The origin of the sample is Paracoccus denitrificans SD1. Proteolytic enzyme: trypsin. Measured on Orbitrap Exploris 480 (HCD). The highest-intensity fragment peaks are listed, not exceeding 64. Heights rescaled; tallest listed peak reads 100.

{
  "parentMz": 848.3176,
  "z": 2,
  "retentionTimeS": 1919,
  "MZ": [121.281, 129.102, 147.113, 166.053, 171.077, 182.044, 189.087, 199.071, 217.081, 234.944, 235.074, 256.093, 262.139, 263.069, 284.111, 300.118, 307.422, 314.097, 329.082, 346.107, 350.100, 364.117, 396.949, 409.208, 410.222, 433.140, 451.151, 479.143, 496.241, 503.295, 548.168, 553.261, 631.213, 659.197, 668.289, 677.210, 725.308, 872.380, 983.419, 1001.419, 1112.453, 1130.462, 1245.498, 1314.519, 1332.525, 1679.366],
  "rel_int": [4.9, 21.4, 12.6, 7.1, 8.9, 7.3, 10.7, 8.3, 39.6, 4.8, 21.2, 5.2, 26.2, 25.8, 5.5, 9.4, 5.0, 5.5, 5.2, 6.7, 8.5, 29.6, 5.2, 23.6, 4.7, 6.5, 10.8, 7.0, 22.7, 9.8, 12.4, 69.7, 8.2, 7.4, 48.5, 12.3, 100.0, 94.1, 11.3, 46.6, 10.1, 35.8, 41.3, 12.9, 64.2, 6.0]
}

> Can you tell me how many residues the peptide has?
The peptide has 15 residues.

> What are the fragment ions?
m/z 147.113: y(1) +K
m/z 262.139: y(2) +D
m/z 409.208: y(3) +F
m/z 496.241: y(4) +S
m/z 553.261: y(5) +G
m/z 668.289: y(6) +N(deam)
m/z 725.308: y(7) +G
m/z 872.380: y(8) +F
m/z 1001.419: y(9) +E
m/z 1130.462: y(10) +E
m/z 1245.498: y(11) +D
m/z 1332.525: y(12) +S
m/z 217.081: b(2) +TD
m/z 364.117: b(3) +M(ox)
m/z 451.151: b(4) +S
m/z 129.102: y(1)-H2O
m/z 983.419: y(9)-H2O
m/z 1112.453: y(10)-H2O
m/z 1314.519: y(12)-H2O
m/z 199.071: b(2)-H2O
m/z 300.118: b(3)-CH4SO
m/z 346.107: b(3)-H2O
m/z 433.140: b(4)-H2O
m/z 548.168: b(5)-H2O
m/z 677.210: b(6)-H2O
m/z 189.087: a(2)
m/z 235.074: internal M(ox)S
m/z 263.069: internal DM(ox)
m/z 350.100: internal DM(ox)S
m/z 479.143: internal M(ox)SDE

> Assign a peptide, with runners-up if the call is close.
TDM(ox)SDEEFGN(deam)GSFDK (98%)